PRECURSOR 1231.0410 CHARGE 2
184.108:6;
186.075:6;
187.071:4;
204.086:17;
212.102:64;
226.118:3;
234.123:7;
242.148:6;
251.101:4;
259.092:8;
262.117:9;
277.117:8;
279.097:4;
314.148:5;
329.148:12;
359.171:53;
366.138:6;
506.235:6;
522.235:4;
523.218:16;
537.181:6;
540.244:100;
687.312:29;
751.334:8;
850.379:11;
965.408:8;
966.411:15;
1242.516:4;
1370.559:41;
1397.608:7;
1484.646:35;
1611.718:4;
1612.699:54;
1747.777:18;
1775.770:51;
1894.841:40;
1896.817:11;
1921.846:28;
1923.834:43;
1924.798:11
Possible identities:
  TNPHREDDFEELQYFPNFY: 90%
Formula: C113H149N27O36
Calculated mass: 2460.0659 Da
Matched intensity: 40%
Bonds covered: 7 of 18
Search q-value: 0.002
Termini: one end was not made by the enzyme
Order taken from the database: T1-D7, F9-E11, L12-Q13, P16-N17, F18-Y19
Ion assignments:
  329.148 y2
  359.171 internal FPN
  522.235 y4-H2O
  523.218 y4-NH3
  540.244 y4
  687.312 y5
  850.379 b7
  965.408 b8
  1370.559 b11
  1611.718 b13
  1921.846 b15

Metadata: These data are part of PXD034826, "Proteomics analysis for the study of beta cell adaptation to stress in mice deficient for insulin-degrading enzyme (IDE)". Species sampled: Mus musculus. Recorded for this sample: strain: NOD; material: pancreatic islets. Protein cleavage by trypsin. Which instrument? timsTOF. The peak lists were processed by MaxQuant, which moves fragments of known charge to their 1+ m/z.